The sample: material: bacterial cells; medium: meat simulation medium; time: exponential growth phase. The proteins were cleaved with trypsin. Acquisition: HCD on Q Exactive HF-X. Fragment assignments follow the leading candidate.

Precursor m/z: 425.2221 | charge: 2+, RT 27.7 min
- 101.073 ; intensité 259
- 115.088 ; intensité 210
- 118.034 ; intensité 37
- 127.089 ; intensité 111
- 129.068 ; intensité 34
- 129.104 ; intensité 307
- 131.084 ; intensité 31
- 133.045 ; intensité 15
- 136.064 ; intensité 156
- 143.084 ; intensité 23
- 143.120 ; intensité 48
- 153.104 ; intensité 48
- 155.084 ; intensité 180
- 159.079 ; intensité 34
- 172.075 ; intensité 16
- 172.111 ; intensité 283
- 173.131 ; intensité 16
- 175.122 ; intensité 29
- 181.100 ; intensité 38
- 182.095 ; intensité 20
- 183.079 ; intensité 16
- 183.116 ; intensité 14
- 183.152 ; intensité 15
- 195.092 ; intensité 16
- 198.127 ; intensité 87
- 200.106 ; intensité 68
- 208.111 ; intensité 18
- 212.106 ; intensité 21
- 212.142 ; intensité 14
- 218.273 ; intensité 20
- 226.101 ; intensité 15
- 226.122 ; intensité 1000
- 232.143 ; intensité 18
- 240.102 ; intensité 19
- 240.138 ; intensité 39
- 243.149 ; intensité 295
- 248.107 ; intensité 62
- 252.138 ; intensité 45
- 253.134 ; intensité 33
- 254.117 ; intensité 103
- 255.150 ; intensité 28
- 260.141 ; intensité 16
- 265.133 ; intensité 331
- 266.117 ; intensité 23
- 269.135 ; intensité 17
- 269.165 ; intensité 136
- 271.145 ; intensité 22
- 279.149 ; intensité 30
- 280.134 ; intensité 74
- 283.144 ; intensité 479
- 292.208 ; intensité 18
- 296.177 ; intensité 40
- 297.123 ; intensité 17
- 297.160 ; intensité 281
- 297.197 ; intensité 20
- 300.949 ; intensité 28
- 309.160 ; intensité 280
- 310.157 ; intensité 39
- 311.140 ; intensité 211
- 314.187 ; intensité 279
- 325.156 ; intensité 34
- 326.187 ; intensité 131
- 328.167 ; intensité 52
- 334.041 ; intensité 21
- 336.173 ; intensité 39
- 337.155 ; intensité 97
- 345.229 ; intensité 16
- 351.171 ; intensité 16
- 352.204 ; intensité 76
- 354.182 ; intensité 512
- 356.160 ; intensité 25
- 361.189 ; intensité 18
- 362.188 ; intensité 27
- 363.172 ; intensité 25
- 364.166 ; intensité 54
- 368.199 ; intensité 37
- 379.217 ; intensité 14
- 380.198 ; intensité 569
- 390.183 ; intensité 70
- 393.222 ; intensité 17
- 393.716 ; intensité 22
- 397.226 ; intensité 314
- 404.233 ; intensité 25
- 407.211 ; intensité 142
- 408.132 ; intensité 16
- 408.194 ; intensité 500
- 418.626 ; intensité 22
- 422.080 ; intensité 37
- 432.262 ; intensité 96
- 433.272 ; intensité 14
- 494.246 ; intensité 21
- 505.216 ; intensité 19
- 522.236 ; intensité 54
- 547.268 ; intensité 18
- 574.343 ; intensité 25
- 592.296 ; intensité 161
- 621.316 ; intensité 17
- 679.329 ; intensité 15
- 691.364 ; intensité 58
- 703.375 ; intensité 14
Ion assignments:
131.084,a(2)
133.045,C(cam) immonium
159.079,b(2)
175.122,y(1)
232.143,y(2)
240.138,b(3)-18
345.229,y(3)
432.262,y(4)
505.216,b(5)
592.296,y(5)
691.364,y(6)
Leading candidate: GTVC[Carbamidomethyl]SIGR
ID confidence: probable
Runners-up: n/a
Modifications: carbamidomethylation on C4 | Elemental formula: C33H60N12O12S | Monoisotopic mass: 848.4174 Da | Intensity explained: 5% | Bonds covered: 6 of 7 | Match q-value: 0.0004 | Observed mass: 848.430 Da